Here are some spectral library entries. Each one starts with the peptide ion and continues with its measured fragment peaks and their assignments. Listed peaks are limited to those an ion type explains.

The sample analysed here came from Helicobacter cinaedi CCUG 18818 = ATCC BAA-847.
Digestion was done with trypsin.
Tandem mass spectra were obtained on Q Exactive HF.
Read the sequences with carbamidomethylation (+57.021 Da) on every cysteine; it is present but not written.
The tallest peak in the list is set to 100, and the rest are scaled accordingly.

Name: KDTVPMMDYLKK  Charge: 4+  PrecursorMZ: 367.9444
1) 104.0532,23 (imm(M))
2) 129.1024,100 (y1-H2O)
3) 130.0865,21 (y1-NH3)
4) 136.0757,50 (imm(Y))
5) 147.1129,27 (y1)
6) 201.1056,55 (PM-CO internal)
7) 226.1181,25 (b2-H2O)
8) 227.1016,20 (b2-NH3)
9) 229.1004,33 (PM internal)
10) 242.1860,16 (LK internal)
11) 244.1291,87 (b2)
12) 247.0752,16 (MD internal)
13) 251.1028,9 (DY-CO internal)
14) 257.1969,11 (y2-H2O)
15) 275.2078,34 (y2)
16) 276.1805,10 (y4²⁺)
17) 279.0966,11 (DY internal)
18) 327.1664,20 (b3-H2O)
19) 342.5108,15 (y8³⁺)
20) 345.1770,53 (b3)
21) 378.1159,14 (MMD internal)
22) 388.2916,18 (y3)
23) 392.1812,8 (DYL internal)
24) 399.2178,7 (y6²⁺)
25) 410.1381,25 (MDY internal)
26) 416.2476,7 (a4)
27) 426.2345,7 (b4-H2O)
28) 444.2458,21 (b4)
29) 464.7360,7 (y7²⁺)
30) 475.1660,23 (PMMD internal)
31) 513.2618,11 (y8²⁺)
32) 523.2244,8 (MDYL internal)
33) 551.3593,22 (y4)
34) 666.3823,36 (y5)
35) 797.4218,50 (y6)
36) 928.4599,28 (y7)
Certainty: 0.99

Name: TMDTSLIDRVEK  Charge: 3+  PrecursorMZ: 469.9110
1) 104.0534,10 (imm(M))
2) 129.1024,100 (y1-H2O)
3) 130.0866,46 (y1-NH3)
4) 147.1129,63 (y1)
5) 205.1004,22 (a2)
6) 258.1450,33 (y2-H2O)
7) 276.1530,19 (y2)
8) 531.3217,10 (y4)
9) 646.3526,14 (y5)
10) 759.4395,28 (y6)
11) 872.5226,10 (y7)
12) 959.5638,15 (y8)
Certainty: 0.99

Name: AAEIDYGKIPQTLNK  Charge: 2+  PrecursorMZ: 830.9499
1) 102.0554,5 (imm(E))
2) 115.0869,16 (a2)
3) 129.1025,20 (y1-H2O)
4) 130.0862,5 (y1-NH3)
5) 136.0758,7 (imm(Y))
6) 143.0816,32 (b2)
7) 147.1132,6 (y1)
8) 186.1240,6 (GK internal)
9) 201.0865,5 (AE internal)
10) 215.1379,8 (TL internal)
11) 226.1186,12 (PQ internal)
12) 243.1328,6 (EI internal)
13) 244.1290,9 (a3)
14) 261.1556,21 (y2)
15) 272.1241,49 (b3)
16) 309.1561,4 (PQT-H2O internal)
17) 327.1680,6 (PQT internal)
18) 340.1501,6 (EID-H2O internal)
19) 349.1884,6 (YGK internal)
20) 357.2161,7 (y3-NH3)
21) 358.1602,6 (EID internal)
22) 374.2400,7 (y3)
23) 385.2074,5 (b4)
24) 440.2519,7 (IPQT internal)
25) 462.2709,4 (YGKI internal)
26) 464.2104,5 (DYGK internal)
27) 475.2875,11 (y4)
28) 500.2363,9 (b5)
29) 554.2952,5 (PQTLN internal)
30) 663.2964,6 (b6)
31) 682.3842,7 (y6-H2O)
32) 683.3720,12 (y6-NH3)
33) 695.3904,4 (y12²⁺)
34) 700.3998,100 (y6)
35) 720.3170,4 (b7)
36) 813.4836,15 (y7)
37) 848.4090,6 (b8)
38) 941.5718,5 (y8)
39) 943.4922,4 (b9-H2O)
40) 961.4980,23 (b9)
41) 998.6017,24 (y9)
42) 1259.6622,5 (y11-NH3)
43) 1276.6941,20 (y11)
Certainty: 0.99

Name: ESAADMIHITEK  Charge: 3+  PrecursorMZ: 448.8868
1) 102.0554,14 (a1)
2) 104.0533,20 (imm(M))
3) 110.0717,40 (imm(H))
4) 115.0868,24 (AA-CO internal)
5) 129.1024,56 (y1-H2O)
6) 130.0864,34 (y1-NH3)
7) 131.0816,22 (SA-CO internal)
8) 141.0660,13 (SA-H2O internal)
9) 143.0817,16 (AA internal)
10) 147.1128,47 (y1)
11) 159.0765,22 (SA internal)
12) 187.0716,12 (AD internal)
13) 189.0869,12 (a2)
14) 199.0713,23 (b2-H2O)
15) 215.1392,7 (IT internal)
16) 219.0797,29 (DM-CO internal)
17) 223.1555,21 (IH-CO internal)
18) 247.0748,18 (DM internal)
19) 251.1502,36 (IH internal)
20) 258.1089,24 (AAD internal)
21) 258.1449,16 (y2-H2O)
22) 270.1085,12 (b3-H2O)
23) 276.1552,10 (y2)
24) 314.1774,23 (y5²⁺)
25) 318.1123,19 (ADM internal)
26) 352.2008,9 (HIT internal)
27) 364.2342,10 (IHI internal)
28) 370.7173,15 (y6²⁺)
29) 377.2029,49 (y3)
30) 382.1888,13 (MIH internal)
31) 436.2405,21 (y7²⁺)
32) 481.2414,11 (HITE internal)
33) 490.2875,39 (y4)
34) 493.7526,34 (y8²⁺)
35) 497.2155,20 (DMIH internal)
36) 529.2711,27 (y9²⁺)
37) 609.3339,10 (y5-H2O)
38) 627.3463,100 (y5)
39) 740.4321,40 (y6)
40) 871.4705,15 (y7)
41) 986.4983,18 (y8)
Certainty: 0.99